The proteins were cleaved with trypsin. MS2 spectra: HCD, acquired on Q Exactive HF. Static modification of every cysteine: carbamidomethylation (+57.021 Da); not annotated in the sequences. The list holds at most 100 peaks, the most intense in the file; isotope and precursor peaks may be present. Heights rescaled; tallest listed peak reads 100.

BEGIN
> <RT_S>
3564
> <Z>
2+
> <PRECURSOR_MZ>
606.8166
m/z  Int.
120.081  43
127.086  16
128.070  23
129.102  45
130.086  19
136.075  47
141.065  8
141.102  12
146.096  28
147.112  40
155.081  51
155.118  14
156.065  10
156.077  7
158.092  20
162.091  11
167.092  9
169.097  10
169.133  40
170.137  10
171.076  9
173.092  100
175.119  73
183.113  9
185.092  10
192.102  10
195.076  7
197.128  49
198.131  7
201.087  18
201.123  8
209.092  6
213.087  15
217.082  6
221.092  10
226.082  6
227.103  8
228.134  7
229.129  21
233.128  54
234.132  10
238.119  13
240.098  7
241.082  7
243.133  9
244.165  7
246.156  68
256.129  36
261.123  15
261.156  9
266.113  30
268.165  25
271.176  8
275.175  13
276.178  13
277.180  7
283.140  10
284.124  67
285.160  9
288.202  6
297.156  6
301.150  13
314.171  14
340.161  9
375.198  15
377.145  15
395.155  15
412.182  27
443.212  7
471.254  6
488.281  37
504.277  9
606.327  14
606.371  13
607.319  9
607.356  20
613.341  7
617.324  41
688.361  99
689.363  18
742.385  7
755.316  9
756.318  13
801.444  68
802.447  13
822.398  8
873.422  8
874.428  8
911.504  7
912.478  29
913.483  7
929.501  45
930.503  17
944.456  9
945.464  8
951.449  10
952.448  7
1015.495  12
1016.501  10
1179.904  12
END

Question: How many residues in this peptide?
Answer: 10 residues in total.

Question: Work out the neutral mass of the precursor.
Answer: 1211.619 Da, the result of (m/z minus 1.00728) times 2.

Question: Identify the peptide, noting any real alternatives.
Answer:
1) [Delta:H(2)C(2)]-EQQLAEIEAR: 0.90

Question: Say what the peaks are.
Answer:
- a1, 128.070
- b1, 156.065
- y1-17, 158.092
- y1, 175.119
- y2-17, 229.129
- y2, 246.156
- a2, 256.129
- b2-18, 266.113
- b2, 284.124
- int. LAE, 314.171
- y3, 375.198
- b3-17, 395.155
- b3, 412.182
- int. AEIE, 443.212
- y4-17, 471.254
- y4, 488.281
- y5, 617.324
- y6, 688.361
- y6 isotope, 689.363
- y7, 801.444
- y7 isotope, 802.447
- y8-17, 912.478
- y8-17 isotope, 913.483
- y8, 929.501
- y8 isotope, 930.503